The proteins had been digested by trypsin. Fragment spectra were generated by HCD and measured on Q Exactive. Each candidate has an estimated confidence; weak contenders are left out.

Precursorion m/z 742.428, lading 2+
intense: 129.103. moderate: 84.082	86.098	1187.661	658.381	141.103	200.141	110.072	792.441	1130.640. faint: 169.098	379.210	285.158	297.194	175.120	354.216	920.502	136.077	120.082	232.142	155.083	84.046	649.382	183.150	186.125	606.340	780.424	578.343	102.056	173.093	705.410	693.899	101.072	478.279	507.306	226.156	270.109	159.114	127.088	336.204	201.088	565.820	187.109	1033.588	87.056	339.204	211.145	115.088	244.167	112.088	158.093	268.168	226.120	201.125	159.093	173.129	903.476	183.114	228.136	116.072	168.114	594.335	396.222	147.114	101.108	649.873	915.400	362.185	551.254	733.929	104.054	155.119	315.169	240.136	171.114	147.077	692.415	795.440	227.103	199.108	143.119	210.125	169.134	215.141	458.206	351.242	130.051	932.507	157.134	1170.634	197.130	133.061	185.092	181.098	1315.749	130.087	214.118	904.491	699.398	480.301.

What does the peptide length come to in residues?
14 residues in total.

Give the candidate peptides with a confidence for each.
PAKGPLQSVQVFGR, probability 99%

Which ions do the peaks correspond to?
ion	m/z
y1	175.120
y2	232.142
y3	379.210
y4	478.279
y5	606.340
y6	705.410
y7	792.441
y8	920.502
y9	1033.588
y10	1130.640
y10(2+)	565.820
y11	1187.661
y11(2+)	594.335
y12	1315.749
y12(2+)	658.381
y13(2+)	693.899
b2	169.098
b3	297.194
b4	354.216
b7	692.415
y1-NH3	158.093
y3-NH3	362.185
y8-NH3	903.476
y11-NH3	1170.634
y12-H2O(2+)	649.382
y12-NH3(2+)	649.873
b4-H2O	336.204
a2	141.103
internal-GP-CO	127.088
internal-GP	155.083
internal-SV-CO	159.114
internal-PL-CO	183.150
internal-KG	186.125
internal-SV	187.109
internal-AK	200.141
internal-PL	211.145
internal-VQ	228.136
internal-GPL	268.168
internal-QSV	315.169
internal-PLQ	339.204
immonium Q-NH3	84.046
immonium K-NH3	84.082
immonium L/I	86.098
immonium Q	101.072
immonium K	101.108
immonium R-NH3	112.088
immonium F	120.082